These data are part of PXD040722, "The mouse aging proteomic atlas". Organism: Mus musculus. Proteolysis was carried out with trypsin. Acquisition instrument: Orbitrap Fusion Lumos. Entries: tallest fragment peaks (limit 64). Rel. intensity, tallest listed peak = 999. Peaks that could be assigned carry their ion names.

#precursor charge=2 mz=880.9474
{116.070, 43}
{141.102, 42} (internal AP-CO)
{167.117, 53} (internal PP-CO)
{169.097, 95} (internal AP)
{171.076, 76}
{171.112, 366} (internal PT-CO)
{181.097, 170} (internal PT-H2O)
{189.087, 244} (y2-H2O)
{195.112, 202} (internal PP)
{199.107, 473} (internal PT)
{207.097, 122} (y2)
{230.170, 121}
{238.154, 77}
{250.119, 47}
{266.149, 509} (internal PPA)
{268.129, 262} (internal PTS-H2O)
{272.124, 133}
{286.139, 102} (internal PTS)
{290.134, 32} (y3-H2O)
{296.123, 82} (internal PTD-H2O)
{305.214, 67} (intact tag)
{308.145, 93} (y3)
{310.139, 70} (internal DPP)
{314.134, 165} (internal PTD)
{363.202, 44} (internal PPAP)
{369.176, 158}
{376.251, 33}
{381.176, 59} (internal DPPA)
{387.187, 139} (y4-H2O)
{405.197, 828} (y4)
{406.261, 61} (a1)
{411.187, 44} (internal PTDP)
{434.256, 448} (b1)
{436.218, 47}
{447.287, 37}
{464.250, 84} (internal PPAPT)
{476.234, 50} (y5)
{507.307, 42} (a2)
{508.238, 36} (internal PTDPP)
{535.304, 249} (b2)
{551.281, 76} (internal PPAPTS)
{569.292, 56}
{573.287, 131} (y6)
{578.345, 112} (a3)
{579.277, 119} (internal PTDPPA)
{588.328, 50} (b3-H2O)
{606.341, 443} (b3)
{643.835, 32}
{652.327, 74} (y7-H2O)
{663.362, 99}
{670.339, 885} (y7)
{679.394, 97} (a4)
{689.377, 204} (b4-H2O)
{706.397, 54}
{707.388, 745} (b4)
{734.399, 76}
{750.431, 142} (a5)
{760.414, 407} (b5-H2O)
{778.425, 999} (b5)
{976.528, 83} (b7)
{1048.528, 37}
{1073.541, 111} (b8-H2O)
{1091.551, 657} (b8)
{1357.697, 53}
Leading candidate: (+304.21)-ETATAPTDPPAPTST
Confidence: almost certain
Calculated monoisotopic mass: 1759.8801 Da
Bonds covered: 12 of 14
Protein: ATP-dependent Clp protease proteolytic subunit, mitochondrial (Clpp, O88696)
Order taken from the database: P6-T7, S14-T15